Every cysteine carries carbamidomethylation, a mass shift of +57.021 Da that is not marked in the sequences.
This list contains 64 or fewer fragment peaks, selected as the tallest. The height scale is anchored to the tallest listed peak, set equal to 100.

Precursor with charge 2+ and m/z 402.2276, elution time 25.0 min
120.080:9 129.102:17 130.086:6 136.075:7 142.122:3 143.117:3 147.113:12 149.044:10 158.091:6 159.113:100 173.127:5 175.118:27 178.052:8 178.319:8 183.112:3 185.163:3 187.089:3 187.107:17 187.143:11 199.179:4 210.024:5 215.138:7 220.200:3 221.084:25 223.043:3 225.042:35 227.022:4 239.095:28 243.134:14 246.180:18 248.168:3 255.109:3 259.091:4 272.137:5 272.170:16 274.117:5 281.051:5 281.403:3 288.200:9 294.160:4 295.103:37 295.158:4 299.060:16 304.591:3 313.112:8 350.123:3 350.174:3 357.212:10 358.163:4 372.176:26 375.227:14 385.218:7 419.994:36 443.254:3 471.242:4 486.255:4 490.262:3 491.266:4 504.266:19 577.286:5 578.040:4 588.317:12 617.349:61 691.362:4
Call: SVIEEVK (confidence 98%)
PTMs: none; Mass error: -3.7 ppm; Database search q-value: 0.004; Precursor neutral mass: 802.441 Da; Order not shown by the fragments: S1-V2
Ions assigned:
159.113,a2
617.349,y5
372.176,internal-IEE
504.266,y4
246.180,y2
187.107,b2
129.102,y1-H2O
375.227,y3
147.113,y1
357.212,y3-H2O
130.086,y1-NH3
486.255,y4-H2O
471.242,internal-VIEE
358.163,internal-EEV

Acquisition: Digestion protease: trypsin. Precursors were fragmented using HCD; instrument: LTQ Orbitrap Elite.